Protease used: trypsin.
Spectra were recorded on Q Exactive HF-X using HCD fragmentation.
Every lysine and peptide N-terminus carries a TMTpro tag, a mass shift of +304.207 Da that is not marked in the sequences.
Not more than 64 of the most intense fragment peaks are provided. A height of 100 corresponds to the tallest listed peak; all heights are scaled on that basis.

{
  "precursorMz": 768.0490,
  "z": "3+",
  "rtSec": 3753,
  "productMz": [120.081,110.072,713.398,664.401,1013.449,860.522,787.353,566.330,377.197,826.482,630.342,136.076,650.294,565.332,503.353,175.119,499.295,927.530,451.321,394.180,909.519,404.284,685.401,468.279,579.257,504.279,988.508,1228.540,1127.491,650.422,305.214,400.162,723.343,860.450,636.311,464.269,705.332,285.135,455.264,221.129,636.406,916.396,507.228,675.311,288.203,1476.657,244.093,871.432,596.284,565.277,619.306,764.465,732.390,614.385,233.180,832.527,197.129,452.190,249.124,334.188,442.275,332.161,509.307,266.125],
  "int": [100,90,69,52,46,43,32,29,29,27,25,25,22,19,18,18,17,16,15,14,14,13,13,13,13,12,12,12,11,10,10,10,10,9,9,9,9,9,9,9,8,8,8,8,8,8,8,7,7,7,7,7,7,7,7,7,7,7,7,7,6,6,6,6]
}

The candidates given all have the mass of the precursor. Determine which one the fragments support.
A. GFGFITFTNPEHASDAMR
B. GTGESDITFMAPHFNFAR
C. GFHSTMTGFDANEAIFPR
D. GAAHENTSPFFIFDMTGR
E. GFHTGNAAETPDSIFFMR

Choice A (GFGFITFTNPEHASDAMR). Matched b and y ion counts: 17 for A, 2 for B, 3 for C, 2 for D and 2 for E.

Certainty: 99%
Fragment assignments:
- 120.081: imm(F)
- 110.072: imm(H)
- 713.398: b4
- 1013.449: y9
- 787.353: y7
- 566.330: b3
- 377.197: y3
- 826.482: b5
- 650.294: y6
- 175.119: y1
- 927.530: b6
- 394.180: y7²⁺
- 909.519: b6-H2O
- 685.401: a4
- 579.257: y5
- 1228.540: y11
- 1127.491: y10
- 305.214: cleaved tag
- 221.129: int TF-CO
- 916.396: y8
- 507.228: y9²⁺
- 1476.657: y13
- 249.124: int TF
- 509.307: b2